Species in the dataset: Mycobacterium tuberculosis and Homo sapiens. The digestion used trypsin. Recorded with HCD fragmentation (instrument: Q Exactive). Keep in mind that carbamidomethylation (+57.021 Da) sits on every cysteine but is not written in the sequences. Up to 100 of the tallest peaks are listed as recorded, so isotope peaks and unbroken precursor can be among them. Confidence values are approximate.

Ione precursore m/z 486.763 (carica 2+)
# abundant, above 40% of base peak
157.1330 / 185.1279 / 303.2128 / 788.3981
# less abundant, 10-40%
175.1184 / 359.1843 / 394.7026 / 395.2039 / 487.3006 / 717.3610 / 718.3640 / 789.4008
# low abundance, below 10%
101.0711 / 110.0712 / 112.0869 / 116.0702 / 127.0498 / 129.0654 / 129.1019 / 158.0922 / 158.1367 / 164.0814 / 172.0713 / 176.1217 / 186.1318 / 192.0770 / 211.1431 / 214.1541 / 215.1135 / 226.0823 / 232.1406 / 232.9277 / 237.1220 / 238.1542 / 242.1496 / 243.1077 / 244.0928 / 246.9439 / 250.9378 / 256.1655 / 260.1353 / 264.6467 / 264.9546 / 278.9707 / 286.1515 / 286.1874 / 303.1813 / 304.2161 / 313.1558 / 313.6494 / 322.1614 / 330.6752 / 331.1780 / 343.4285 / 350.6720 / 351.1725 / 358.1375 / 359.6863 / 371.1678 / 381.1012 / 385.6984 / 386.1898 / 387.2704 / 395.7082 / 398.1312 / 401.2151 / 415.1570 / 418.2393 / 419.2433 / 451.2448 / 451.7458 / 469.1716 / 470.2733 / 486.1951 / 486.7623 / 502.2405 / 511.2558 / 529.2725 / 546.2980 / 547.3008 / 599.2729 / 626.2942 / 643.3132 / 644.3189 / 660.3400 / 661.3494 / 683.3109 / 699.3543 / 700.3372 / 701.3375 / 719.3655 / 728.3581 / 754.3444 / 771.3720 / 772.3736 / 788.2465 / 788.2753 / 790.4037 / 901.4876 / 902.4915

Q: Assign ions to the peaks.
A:
175.1184  y_1
303.2128  y_2
418.2393  y_3
546.2980  y_4
660.3400  y_5
330.6752  y_5^2+
717.3610  y_6
359.1843  y_6^2+
788.3981  y_7
394.7026  y_7^2+
901.4876  y_8
451.2448  y_8^2+
185.1279  b_2
256.1655  b_3
158.0922  y_1-NH3
286.1874  y_2-NH3
401.2151  y_3-NH3
529.2725  y_4-NH3
264.6467  y_4-H2O^2+
643.3132  y_5-NH3
322.1614  y_5-NH3^2+
699.3543  y_6-H2O
700.3372  y_6-NH3
350.6720  y_6-NH3^2+
771.3720  y_7-NH3
385.6984  y_7-H2O^2+
386.1898  y_7-NH3^2+
238.1542  b_3-H2O
157.1330  a_2
486.7623  parent^2+
129.0654  internal-AG
172.0713  internal-GN
215.1135  internal-NQ-CO
242.1496  internal-LAG
243.1077  internal-NQ
244.0928  internal-QD
358.1375  internal-NQD
371.1678  internal-AGNQ
415.1570  internal-GNQD
101.0711  imm. Q
112.0869  imm. R-NH3
158.1367  a_2 M+1
176.1217  y_1 M+1
186.1318  b_2 M+1
304.2161  y_2 M+1
331.1780  y_5^2+ M+1
351.1725  y_6-NH3^2+ M+1
359.6863  y_6^2+ M+1
395.2039  y_7^2+ M+1
395.7082  y_7^2+ M+2
419.2433  y_3 M+1
451.7458  y_8^2+ M+1
547.3008  y_4 M+1
644.3189  y_5-NH3 M+1
661.3494  y_5 M+1
701.3375  y_6-NH3 M+1
718.3640  y_6 M+1
719.3655  y_6 M+2
772.3736  y_7-NH3 M+1
789.4008  y_7 M+1
790.4037  y_7 M+2
902.4915  y_8 M+1

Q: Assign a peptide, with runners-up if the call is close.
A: ALAGNQDKR, 0.99

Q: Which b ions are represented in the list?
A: b2 and b3.

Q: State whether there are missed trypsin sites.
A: The enzyme failed to cut after K8, giving a count of 1.

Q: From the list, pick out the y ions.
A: y1, y2, y3, y4, y5, y6, y7 and y8.

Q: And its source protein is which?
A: Alpha-2-macroglobulin (A2M, P01023, Homo sapiens), residues 1155 to 1163.